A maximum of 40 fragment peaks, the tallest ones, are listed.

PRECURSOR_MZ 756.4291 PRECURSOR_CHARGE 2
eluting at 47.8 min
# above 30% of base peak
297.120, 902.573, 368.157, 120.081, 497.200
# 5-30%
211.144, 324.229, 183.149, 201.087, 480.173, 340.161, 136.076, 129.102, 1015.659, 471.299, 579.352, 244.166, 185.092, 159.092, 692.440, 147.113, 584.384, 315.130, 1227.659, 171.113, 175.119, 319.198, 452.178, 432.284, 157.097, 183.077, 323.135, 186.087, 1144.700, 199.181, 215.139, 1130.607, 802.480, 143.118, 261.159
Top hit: [Gln->pyro-Glu]-QANAEIPIIFLTAK
How sure: 99%
Monoisotopic mass: 1510.8395 Da; Precursor error: +2.7 ppm; Explained intensity: 82%; Bonds covered: 10 of 13; Order taken from the database: Q1-A2, P7-I8, T12-A13
What each peak is: 297.120 b(3), 902.573 y(8), 368.157 b(4), 120.081 Imm-F, 497.200 b(5), 211.144 internal-IP, 324.229 internal-IPI, 183.149 internal-IP-CO, 201.087 internal-AE, 480.173 b(5)-NH3, 340.161 a(4), 129.102 y(1)-H2O, 1015.659 y(9), 471.299 internal-PIIF, 579.352 y(5), 692.440 y(6), 147.113 y(1), 584.384 internal-PIIFL, 315.130 internal-NAE, 319.198 y(3), 432.284 y(4), 183.077 b(2), 186.087 internal-AN, 1144.700 y(10), 215.139 internal-LT, 261.159 internal-IF

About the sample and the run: The enzyme used for digestion was trypsin. MS2 spectra: HCD, acquired on Q Exactive HF.